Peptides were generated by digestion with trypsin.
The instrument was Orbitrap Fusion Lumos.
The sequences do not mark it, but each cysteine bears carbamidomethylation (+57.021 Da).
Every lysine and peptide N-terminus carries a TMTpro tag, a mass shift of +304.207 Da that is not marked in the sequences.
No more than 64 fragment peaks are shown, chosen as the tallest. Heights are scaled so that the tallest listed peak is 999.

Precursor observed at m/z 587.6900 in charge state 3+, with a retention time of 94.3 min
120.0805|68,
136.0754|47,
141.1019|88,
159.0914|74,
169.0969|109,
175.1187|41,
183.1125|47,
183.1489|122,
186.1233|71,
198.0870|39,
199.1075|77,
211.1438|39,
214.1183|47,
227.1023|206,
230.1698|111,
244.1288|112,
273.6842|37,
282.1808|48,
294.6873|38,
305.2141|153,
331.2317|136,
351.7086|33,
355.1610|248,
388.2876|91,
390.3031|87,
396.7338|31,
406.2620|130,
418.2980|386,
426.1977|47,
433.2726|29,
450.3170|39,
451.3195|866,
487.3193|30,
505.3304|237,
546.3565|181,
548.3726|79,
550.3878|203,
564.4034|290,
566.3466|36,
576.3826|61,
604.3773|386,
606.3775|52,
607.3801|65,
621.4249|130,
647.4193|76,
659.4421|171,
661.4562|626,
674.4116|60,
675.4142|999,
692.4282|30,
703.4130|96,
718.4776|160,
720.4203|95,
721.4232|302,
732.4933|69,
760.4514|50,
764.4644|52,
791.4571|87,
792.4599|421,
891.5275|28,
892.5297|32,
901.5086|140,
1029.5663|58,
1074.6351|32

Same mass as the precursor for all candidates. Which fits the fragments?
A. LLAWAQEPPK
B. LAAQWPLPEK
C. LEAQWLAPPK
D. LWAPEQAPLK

Choice D, LWAPEQAPLK. b and y ion matches: 3 for A, 2 for B, 3 for C and 10 for D.

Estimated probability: 0.99
Fragment ions:
  675.4142 b3
  451.3195 y1
  661.4562 y3
  418.2980 b1
  604.3773 b2
  564.4034 y2
  355.1610 internal PEQ
  227.1023 internal PE
  305.2141 tag ion
  901.5086 b5
  331.2317 y3++
  183.1489 internal PL-CO
  169.0969 internal AP
  141.1019 internal AP-CO
  390.3031 a1
  199.1075 internal PE-CO
  647.4193 a3
  159.0914 immonium W
  732.4933 y4
  576.3826 a2
  1029.5663 b6
  282.1808 internal APL
  426.1977 internal APEQ
  211.1438 internal PL